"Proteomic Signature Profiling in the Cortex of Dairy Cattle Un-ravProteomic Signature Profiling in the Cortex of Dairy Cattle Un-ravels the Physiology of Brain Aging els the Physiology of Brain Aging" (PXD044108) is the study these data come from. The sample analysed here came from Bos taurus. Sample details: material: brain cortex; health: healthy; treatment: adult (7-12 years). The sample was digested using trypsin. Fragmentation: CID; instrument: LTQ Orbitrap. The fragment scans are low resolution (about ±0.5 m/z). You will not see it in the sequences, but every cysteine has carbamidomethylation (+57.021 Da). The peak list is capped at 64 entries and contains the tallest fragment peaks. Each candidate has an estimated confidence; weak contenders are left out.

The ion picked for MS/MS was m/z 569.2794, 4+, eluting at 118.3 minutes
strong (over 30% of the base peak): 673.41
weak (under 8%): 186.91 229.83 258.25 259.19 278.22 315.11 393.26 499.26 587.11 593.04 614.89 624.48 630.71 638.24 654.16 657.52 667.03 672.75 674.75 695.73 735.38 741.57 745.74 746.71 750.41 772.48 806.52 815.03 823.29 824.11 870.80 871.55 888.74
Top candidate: AWGAIMTEADKVSELHQEMK - 99%
Modified residues: none
Formula: C98H156N26O32S2
Mass error: +2.8 ppm
Intensity explained: 72%
Cleavages seen: 7 of 19
Protein: Protein kinase C and casein kinase substrate in neurons protein 1 (PACSIN1, A7MBI0)
Protein's organism: Bos taurus
Precursor neutral mass: 2273.088 Da
Stretches of unproven order: G3-I5, T7-D10, K11-E14, L15-H16, Q17-K20
Annotation:
y18+++	673.41
y14++	823.29
y15+++	593.04
b16++	870.80
b2	258.25
y15++	888.74
b14++	745.74
y19+++	735.38
y10++	614.89